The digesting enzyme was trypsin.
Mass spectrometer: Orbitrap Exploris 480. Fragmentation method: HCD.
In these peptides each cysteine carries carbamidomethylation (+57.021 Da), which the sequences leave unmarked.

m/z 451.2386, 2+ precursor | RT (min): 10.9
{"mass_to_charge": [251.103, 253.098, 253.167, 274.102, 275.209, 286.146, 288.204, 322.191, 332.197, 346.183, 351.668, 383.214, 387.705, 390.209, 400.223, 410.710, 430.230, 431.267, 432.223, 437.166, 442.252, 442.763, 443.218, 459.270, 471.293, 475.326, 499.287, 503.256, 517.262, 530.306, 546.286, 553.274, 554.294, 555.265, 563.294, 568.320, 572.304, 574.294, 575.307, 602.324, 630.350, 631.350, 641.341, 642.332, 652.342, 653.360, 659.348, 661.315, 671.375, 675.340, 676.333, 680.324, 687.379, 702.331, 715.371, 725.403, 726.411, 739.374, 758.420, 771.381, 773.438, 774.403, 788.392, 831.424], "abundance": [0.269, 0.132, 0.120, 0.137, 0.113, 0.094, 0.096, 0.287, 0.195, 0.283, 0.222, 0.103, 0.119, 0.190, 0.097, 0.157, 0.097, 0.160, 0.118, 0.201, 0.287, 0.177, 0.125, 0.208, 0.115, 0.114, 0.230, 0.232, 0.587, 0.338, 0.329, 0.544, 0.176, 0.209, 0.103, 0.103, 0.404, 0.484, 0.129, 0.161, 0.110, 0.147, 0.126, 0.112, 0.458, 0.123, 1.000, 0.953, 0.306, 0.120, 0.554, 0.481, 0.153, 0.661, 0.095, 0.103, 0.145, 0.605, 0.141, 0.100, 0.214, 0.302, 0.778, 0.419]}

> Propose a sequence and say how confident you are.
{"IEEALGNR": "99%"}

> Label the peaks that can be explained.
659.348	y_6
788.392	y_7
530.306	y_5
346.183	y_3
459.270	y_4
641.341	y_6-18
443.218	b_4
642.332	y_6-17
Likely interfering peptide: ATKVDGVYSADPK, charge 3, m/z 450.90; its peaks: y_4 430.230, y_5 517.262, b_6 572.304, b_7 671.375, y_6 680.324